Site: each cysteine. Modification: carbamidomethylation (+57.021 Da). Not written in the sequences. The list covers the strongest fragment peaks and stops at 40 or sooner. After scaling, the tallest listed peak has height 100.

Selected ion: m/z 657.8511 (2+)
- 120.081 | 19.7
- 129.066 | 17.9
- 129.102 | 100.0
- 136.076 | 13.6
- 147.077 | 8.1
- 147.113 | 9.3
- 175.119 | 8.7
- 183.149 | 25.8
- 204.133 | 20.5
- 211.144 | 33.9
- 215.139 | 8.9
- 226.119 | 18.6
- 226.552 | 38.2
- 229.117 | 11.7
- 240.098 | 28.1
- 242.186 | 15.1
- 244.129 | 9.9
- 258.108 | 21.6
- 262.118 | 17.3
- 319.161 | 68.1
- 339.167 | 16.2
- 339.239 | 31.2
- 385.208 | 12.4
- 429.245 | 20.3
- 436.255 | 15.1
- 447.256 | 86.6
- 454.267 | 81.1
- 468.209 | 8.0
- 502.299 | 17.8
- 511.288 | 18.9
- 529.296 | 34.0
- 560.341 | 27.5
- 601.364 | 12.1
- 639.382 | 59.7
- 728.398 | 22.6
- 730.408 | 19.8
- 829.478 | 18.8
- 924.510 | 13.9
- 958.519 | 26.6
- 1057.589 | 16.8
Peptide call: EQVEVEVGGGALK
Certainty: 99%
Modified residues: none
Chemical formula: C56H95N15O21
Precursor error: +3.8 ppm
Matched intensity: 34%
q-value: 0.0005
Source protein: Nucleoid-associated protein Ferpe_1091 (Ferpe_1091, H9UCF3)
Protein positions: 49-61
Protein's organism: Fervidobacterium pennivorans
Order not fixed by the main ion series: E1-Q2, G8-L12
Peak identities:
147.11 y1
502.30 y6
601.36 y7
730.41 y8
829.48 y9
958.52 y10
1057.59 y11
529.30 y11++
258.11 b2
129.10 y1-H2O
242.19 y2-H2O
240.10 b2-H2O
339.17 b3-H2O
468.21 b4-H2O
385.21 internal VEVG

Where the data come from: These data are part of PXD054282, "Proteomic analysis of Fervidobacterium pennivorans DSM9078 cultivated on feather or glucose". The sample originates from Fervidobacterium pennivorans DSM 9078. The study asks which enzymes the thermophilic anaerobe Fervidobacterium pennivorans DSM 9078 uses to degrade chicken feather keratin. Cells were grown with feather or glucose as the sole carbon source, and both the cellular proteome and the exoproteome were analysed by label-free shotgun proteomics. Sample conditions: strain: DSM 9078; genome: CP003260. Protease: trypsin. Instrument | Orbitrap Exploris 480.